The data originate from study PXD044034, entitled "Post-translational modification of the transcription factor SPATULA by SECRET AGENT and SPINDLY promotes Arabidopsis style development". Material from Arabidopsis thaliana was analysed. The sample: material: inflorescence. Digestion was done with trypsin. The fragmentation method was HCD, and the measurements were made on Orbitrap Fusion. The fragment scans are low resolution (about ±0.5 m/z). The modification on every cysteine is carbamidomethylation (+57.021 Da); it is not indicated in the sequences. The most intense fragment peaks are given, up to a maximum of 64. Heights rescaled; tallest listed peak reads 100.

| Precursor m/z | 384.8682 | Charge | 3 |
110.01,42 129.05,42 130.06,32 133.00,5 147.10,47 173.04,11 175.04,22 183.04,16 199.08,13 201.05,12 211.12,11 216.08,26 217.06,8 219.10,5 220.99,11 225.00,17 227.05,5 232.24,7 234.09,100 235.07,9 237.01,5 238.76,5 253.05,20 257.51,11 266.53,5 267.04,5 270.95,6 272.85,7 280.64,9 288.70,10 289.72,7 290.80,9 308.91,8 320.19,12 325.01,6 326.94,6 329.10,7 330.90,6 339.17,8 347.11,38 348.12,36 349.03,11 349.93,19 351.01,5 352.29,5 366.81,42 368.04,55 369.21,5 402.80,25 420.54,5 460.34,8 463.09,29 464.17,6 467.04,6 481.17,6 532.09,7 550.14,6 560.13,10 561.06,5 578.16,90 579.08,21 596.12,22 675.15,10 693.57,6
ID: EVHDDPLISK
Estimated confidence: secure
PTMs: none; Intensity explained: 36%; Cleavages seen: 4 of 9; Observed mass: 1151.583 Da
Annotation:
ion	m/z
y1+	147.10
y2+	234.09
b4+	481.17
b5+	596.12
y1-H2O+	129.05
y2-H2O+	216.08
y3-H2O+	329.10
b2-H2O+	211.12
a2+	201.05
y3+ or b6++	347.11
y4+ or b8++	460.34
b4-H2O+ or y8++	463.09
Imm-H	110.01